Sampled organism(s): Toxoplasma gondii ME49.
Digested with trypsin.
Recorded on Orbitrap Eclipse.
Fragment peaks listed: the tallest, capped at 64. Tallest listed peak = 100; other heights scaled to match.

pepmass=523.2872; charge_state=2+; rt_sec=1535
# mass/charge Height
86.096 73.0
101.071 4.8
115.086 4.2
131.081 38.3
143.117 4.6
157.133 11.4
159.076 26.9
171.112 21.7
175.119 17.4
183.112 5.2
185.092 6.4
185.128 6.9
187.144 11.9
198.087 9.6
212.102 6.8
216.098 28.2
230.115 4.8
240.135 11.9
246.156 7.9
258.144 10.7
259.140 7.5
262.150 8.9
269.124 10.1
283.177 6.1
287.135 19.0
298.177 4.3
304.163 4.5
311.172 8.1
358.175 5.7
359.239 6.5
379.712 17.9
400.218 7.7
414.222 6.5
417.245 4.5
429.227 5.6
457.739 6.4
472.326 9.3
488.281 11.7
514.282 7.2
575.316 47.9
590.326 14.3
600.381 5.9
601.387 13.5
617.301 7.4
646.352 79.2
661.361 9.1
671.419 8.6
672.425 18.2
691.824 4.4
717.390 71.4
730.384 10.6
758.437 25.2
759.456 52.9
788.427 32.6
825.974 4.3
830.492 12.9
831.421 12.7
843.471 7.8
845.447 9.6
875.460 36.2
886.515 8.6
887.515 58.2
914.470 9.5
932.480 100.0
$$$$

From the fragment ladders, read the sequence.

The precursor at m/z 523.2872 with charge 2+ has a neutral mass of 1044.560 Da.

y ladder as read from the C-terminus, with water plus a proton (19.018) as the base:
y1 175.119: +156.101 = R
y2 304.163: +129.044 = E
y3 417.245: +113.082 = L/I
y4 488.281: +71.036 = A
y5 575.316: +87.035 = S
y6 646.352: +71.036 = A
y7 717.390: +71.038 = A
y8 788.427: +71.037 = A
y9 875.460: +87.033 = S
y10 932.480: +57.020 = G
Interval from the last y ion to the full peptide (MH+): 113.09 = L/I

b series (read from the N-terminus; start 1.007, a proton):
b2 171.112: +170.105 = possibly A + V, or G + L/I
b3 258.144: +87.032 = S
b5 400.218: +142.074 = perhaps A + A

IGSAAASAIER is the matched peptide, and its calculated mass is 1044.556 Da. The masses do not tell L from I, so that choice is not read from the ladders.

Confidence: confident, 99%
Fragment assignments: y10 at 932.480 | y6 at 646.352 | immonium L/I at 86.096 | y7 at 717.390 | y5 at 575.316 | internal-SA-CO at 131.081 | y9 at 875.460 | y8 at 788.427 | internal-GSA at 216.098 | internal-SA at 159.076 | b2 at 171.112 | y2-NH3 at 287.135 | y1 at 175.119 | b3-H2O at 240.135 | y4 at 488.281 | internal-AI-CO at 157.133 | b3 at 258.144 | internal-GSA-H2O at 198.087 | y10-H2O at 914.470 | b4-H2O at 311.172 | b5 at 400.218 | prec-H2O^2 at 514.282 | internal-AI at 185.128 | internal-SAA-H2O at 212.102 | y10-H2O^2 at 457.739 | y9-H2O^2 at 429.227 | internal-SAA at 230.115 | a2 at 143.117 | y2 at 304.163 | y3 at 417.245